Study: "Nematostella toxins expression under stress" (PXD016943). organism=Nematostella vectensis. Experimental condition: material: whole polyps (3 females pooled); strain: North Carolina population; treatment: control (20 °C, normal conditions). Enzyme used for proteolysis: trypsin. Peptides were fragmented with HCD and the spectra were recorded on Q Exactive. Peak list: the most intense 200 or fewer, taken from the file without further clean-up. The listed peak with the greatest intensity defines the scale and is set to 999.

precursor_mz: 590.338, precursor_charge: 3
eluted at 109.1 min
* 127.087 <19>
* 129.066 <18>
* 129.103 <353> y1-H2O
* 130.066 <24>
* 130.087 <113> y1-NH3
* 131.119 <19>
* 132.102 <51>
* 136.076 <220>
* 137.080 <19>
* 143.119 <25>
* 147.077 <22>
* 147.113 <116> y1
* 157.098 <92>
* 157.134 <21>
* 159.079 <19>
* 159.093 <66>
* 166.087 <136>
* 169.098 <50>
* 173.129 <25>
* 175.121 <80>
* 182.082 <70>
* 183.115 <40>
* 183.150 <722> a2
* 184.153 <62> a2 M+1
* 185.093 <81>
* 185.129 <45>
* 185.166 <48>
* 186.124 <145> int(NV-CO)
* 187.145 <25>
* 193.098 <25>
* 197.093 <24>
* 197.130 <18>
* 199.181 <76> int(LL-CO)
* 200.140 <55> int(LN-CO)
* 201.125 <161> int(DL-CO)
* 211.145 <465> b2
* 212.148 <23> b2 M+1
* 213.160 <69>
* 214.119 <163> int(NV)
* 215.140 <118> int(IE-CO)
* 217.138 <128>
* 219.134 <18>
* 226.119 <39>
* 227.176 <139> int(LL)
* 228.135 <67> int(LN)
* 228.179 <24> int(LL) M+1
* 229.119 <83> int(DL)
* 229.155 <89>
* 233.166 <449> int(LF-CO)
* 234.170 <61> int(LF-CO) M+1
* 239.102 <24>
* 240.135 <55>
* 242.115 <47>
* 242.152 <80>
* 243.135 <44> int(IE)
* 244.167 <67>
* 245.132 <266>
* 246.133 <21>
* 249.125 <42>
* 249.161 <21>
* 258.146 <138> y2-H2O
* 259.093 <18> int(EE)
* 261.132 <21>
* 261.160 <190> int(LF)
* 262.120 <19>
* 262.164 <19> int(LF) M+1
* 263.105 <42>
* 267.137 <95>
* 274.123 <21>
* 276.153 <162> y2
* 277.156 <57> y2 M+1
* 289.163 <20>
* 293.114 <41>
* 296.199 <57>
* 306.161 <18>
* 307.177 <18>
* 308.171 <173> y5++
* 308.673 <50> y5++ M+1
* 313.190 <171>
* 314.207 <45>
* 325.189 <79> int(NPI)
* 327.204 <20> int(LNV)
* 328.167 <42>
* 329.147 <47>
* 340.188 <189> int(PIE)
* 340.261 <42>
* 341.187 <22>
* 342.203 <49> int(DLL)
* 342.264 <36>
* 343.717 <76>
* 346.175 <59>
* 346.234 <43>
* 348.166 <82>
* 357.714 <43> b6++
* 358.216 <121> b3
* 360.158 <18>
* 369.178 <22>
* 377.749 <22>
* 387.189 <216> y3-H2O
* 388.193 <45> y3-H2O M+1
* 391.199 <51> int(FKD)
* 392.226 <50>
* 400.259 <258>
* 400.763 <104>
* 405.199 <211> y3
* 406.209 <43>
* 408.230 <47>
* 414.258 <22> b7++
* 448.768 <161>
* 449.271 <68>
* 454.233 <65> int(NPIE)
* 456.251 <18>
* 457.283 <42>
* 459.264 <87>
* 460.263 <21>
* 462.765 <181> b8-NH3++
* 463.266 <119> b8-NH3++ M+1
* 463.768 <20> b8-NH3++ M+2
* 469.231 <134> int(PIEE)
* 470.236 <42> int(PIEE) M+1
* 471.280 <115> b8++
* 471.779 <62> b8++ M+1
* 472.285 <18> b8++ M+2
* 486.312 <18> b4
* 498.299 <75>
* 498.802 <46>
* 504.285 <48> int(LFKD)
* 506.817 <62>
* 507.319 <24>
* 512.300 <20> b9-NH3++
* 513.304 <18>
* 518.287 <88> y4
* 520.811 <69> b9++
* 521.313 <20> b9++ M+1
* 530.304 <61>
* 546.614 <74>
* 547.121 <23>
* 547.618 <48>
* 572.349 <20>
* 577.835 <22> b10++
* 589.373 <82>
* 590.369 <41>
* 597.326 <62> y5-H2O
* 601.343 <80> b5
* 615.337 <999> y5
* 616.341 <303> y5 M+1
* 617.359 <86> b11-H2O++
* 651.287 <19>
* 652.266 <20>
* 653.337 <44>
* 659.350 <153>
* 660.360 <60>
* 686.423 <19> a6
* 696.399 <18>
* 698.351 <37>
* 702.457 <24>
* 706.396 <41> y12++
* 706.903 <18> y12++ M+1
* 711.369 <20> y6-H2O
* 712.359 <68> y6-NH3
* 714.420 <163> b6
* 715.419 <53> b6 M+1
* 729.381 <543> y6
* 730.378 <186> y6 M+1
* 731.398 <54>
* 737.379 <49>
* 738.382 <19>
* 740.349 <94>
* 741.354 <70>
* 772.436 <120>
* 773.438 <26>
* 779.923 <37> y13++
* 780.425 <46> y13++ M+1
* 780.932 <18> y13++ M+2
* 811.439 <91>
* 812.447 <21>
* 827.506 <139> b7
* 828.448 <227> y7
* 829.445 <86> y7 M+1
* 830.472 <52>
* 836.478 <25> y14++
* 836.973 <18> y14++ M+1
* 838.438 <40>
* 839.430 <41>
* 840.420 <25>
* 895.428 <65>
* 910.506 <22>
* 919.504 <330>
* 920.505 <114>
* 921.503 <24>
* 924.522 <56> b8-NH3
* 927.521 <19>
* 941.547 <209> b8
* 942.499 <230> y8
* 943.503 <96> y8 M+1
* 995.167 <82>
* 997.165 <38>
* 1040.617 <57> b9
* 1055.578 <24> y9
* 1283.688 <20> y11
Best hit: PLFKDLLNVNPIEEK
Reliability: near certain
PTMs: none | Explained intensity: 61% | Bond coverage: 14 of 14 | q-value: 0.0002 | From protein: 40S ribosomal protein S27 (NEMVEDRAFT_v1g234893, A7S494) | Residues: 2-16 | Measured neutral mass: 1767.992 Da | Order taken from the database: none